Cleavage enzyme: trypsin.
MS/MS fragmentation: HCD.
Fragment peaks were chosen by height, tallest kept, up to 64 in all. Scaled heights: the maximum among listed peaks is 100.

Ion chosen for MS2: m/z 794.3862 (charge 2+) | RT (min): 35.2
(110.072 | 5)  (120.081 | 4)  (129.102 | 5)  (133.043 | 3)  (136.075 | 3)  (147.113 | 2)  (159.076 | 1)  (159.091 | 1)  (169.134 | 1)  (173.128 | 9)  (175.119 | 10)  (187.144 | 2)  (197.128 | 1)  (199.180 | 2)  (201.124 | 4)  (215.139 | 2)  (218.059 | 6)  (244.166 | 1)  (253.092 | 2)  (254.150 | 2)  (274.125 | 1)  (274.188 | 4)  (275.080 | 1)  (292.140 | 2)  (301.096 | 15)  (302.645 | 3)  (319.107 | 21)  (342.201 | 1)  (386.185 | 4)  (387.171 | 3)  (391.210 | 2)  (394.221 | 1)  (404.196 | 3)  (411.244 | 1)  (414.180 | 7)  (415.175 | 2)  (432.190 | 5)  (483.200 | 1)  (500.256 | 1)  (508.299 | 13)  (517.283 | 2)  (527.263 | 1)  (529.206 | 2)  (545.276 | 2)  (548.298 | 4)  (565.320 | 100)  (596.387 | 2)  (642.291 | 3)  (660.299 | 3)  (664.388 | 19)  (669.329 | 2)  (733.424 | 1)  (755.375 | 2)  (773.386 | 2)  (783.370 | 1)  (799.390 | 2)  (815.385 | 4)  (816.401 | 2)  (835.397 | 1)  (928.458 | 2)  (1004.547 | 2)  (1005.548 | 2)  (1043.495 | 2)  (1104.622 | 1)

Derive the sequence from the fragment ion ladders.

The neutral mass of the precursor (m/z 794.3862, 2+) is 1586.758 Da.

y series, read from the C-terminus, starting from water plus a proton (19.018):
y1 175.119: +156.101 = R
y2 274.188: +99.069 = V
y3 411.244: +137.056 = H
y4 508.299: +97.055 = P
y5 565.320: +57.021 = G
y6 664.388: +99.068 = V
y7 815.385: +150.997 = C(+47.98)
y8 928.458: +113.073 = L/I
y9 1043.495: +115.037 = D
From the last y ion up to MH+: 544.27 = unidentified residues

b ladder from the N-terminus, baseline proton = 1.007:
b2 218.059: +217.052 = a gap consistent with C(+57.02) + G
b3 319.107: +101.048 = T
b4 432.190: +113.083 = L/I
b5 545.276: +113.086 = L/I
b6 660.299: +115.023 = D
b7 773.386: +113.087 = L/I

So far the sequence reads <217.052>TLLDLC(triox)VGPHVR, with masses in place of the unread parts. Read L as L or I.

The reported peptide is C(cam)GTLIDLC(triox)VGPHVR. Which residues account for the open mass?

- C(cam)G: calculated 217.052, observed 217.052
Whole peptide: calculated 1586.754 Da, measured 1586.758.

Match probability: 90%
Ions assigned: 110.072 [Imm-H] | 133.043 [a1] | 159.076 [int GT] | 175.119 [y1] | 187.144 [int TL-CO] | 197.128 [int TL-H2O] | 215.139 [int TL] | 218.059 [b2] | 254.150 [int VGP] | 274.188 [y2] | 292.140 [int GPH] | 301.096 [b3-H2O] | 319.107 [b3] | 342.201 [int LID] | 391.210 [int VGPH] | 394.221 [y3-NH3] | 404.196 [a4] | 411.244 [y3] | 414.180 [b4-H2O] | 432.190 [b4] | 508.299 [y4] | 517.283 [a5] | 527.263 [b5-H2O] | 545.276 [b5] | 548.298 [y5-NH3] | 565.320 [y5] | 642.291 [b6-H2O] | 660.299 [b6] | 664.388 [y6] | 755.375 [b7-H2O] | 773.386 [b7] | 815.385 [y7] | 928.458 [y8] | 1043.495 [y9]